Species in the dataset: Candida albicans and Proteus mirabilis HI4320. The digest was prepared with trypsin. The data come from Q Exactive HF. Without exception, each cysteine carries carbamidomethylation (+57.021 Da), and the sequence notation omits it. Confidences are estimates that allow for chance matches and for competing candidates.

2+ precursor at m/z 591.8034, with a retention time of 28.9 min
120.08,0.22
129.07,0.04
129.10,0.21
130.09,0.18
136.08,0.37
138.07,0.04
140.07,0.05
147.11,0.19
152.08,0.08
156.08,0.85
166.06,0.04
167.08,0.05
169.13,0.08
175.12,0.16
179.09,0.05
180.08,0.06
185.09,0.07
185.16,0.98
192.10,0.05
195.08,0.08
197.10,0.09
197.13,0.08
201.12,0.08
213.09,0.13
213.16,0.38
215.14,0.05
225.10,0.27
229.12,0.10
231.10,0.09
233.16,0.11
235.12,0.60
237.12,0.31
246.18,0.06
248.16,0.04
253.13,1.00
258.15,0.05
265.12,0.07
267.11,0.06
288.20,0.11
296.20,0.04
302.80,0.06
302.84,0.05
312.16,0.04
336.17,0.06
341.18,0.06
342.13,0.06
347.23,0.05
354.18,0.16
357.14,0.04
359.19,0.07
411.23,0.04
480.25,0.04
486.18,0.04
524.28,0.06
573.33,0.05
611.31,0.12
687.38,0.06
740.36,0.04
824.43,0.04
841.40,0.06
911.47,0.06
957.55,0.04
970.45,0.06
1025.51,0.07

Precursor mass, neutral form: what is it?
With 1.00728 as the proton mass, (m/z − 1.00728) × 2 = 1181.592 Da.

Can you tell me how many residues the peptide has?
Length: 11 residues.

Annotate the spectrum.
y1 +H = 156.08; y2 +P = 253.13; y3 +T = 354.18; y5 +GI = 524.28; y6 +S = 611.31; y7 +E = 740.36; y8 +T = 841.40; y9 +E = 970.45; b2 +IV = 213.16; y1-H2O = 138.07; y2-H2O = 235.12; y3-H2O = 336.17; a2 = 185.16; int. IT-H2O = 197.13; int. VE-CO = 201.12; int. ET-H2O = 213.09; int. IT = 215.14; int. VE = 229.12; int. ET = 231.10; int. SGI = 258.15; int. SGIT = 359.19

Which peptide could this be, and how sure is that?
1. IVETESGITPH [99%]

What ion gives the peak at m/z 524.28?
The m/z 524.28 peak is y5, meaning the last 5 residues (GITPH), charge 1+.

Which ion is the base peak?
The peak at m/z 253.13 is assigned to y2, which represents the last 2 residues (PH), charge 1+.